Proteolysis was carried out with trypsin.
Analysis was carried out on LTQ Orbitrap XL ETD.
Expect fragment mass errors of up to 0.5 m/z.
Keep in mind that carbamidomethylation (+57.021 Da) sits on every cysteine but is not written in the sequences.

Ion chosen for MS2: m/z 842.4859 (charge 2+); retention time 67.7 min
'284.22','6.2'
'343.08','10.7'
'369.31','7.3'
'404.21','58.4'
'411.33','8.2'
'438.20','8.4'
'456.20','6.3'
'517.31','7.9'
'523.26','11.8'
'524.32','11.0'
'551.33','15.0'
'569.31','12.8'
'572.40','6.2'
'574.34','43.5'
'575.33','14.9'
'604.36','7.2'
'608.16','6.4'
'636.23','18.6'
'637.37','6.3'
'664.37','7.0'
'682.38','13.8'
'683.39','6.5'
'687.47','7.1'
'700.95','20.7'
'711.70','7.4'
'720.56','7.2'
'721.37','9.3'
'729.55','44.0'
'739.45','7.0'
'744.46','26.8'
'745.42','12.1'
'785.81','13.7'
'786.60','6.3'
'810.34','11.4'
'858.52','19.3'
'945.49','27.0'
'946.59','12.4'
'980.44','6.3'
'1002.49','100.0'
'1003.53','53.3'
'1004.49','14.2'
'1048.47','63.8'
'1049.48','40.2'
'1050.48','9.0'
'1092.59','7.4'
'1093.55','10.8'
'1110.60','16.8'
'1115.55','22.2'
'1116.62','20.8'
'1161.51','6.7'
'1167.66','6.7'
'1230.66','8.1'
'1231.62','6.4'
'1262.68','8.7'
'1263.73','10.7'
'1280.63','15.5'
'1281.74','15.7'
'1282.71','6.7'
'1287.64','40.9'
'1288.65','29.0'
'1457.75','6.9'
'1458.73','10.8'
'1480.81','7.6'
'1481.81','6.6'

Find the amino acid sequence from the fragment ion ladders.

At charge 2+, a precursor m/z of 842.4859 gives a neutral mass of 1682.957 Da.

Take water plus a proton (19.018) as the start and read the y series from the C-terminus:
y? 404.21: +385.19 = an unread stretch
y? 517.31: +113.10 = L/I
y? 574.34: +57.03 = G
y? 687.47: +113.13 = L/I
y? 744.46: +56.99 = G
y? 858.52: +114.06 = N
y? 945.49: +86.97 = S
y? 1002.49: +57.00 = G
y? 1115.55: +113.06 = L/I
y? 1230.66: +115.11 = D
y? 1287.64: +56.98 = G
y? 1457.75: +170.11 = tentatively A + V, or G + L/I, order unknown
Subtract the last y ion from the whole peptide (MH+): 226.21 = tentatively E + P, or L/I + L/I, order unknown

b-ion ladder, read starting at the N-terminus, from a single proton (1.007):
b? 284.22: +283.21 = tentatively P + W, order unknown
b? 569.31: +285.09 = tentatively E + R, or V + W, order unknown
b? 682.38: +113.07 = L/I
b? 739.45: +57.07 = G
b? 1110.60: +371.15 = an unread stretch
b? 1167.66: +57.06 = G
b? 1280.63: +112.97 = L/I
b? 1480.81: +200.18 = tentatively A + E, or L/I + S, or T + V, order unknown
Step from the last b ion to MH+ less water: 185.14 = tentatively A + N, or G + K/Q, order unknown

Joining the ladders at b 284.22 and y 1457.75: 57.00 = G
Joining the ladders at b 284.22 and y 1287.64: 113.11 = L/I

Putting the steps together: {226.21}GLGDLGSNGLGL{200.18}{185.14}. This is not a full sequence. L is written for L/I.

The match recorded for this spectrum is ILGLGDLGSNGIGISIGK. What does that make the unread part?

226.21 Da is IL, whose residues add up to 226.168.
200.18 Da is SI, whose residues add up to 200.116.
185.14 Da is GK, whose residues add up to 185.116.
Peptide mass: 1682.957 Da (calculated).

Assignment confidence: almost certain, 99%
Peak labels: b3 284.22, a4 369.31, y4 404.21, y5 517.31, b6-H2O 551.33, b6 569.31, y6 574.34, y6 isotope 575.33, b7-H2O 664.37, b7 682.38, b7 isotope 683.39, y7 687.47, y15 2+ 700.95, y16-H2O 2+ 720.56, b8-H2O 721.37, y16 2+ 729.55, b8 739.45, y8 744.46, y8 isotope 745.42, y17 2+ 785.81, y9 858.52, y10 945.49, y10 isotope 946.59, b11-NH3 980.44, y11 1002.49, y11 isotope 1003.53, b12-H2O 1092.59, b12-NH3 1093.55, b12 1110.60, y12 1115.55, b13 1167.66, y13 1230.66, y13 isotope 1231.62, b14-H2O 1262.68, b14-NH3 1263.73, b14 1280.63, b14 isotope 1281.74, y14 1287.64, y14 isotope 1288.65, y16 1457.75, b16 1480.81, b16 isotope 1481.81